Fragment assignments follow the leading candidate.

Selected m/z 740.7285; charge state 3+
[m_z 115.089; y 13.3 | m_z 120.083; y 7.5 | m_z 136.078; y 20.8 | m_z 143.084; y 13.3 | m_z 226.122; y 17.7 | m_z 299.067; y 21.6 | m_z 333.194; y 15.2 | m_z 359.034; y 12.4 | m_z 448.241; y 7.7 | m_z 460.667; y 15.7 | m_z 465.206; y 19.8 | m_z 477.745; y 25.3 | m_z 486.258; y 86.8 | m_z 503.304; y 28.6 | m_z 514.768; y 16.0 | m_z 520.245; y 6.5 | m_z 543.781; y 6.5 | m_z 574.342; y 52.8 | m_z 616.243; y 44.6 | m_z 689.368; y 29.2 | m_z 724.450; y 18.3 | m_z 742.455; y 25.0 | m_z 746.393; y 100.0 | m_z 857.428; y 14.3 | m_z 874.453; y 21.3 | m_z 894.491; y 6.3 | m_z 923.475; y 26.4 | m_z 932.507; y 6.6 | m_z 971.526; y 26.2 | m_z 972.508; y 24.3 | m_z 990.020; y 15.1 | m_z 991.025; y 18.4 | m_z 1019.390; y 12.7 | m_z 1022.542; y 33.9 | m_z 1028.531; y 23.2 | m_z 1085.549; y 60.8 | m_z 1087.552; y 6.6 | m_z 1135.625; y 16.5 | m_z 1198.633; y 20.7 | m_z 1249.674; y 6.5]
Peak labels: 120.083 is imm(F); 226.122 is int. QP; 333.194 is y3; 448.241 is int. SGRF; 477.745 is y10-NH3++; 486.258 is y10++; 503.304 is y5; 514.768 is y11++; 574.342 is y6; 689.368 is y7; 746.393 is y8; 857.428 is y9-NH3; 874.453 is y9; 1028.531 is y11; 1085.549 is y12; 1198.633 is y13
Peptide: HLQPSGRFVIGGPQGDAGLTGR (99%)
Modifications: none
Chemical formula: C96H154N32O29
Cleavages seen: 10 of 21
Protein's organism: Homo sapiens

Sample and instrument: Sample species: Homo sapiens. Ions fragmented via HCD.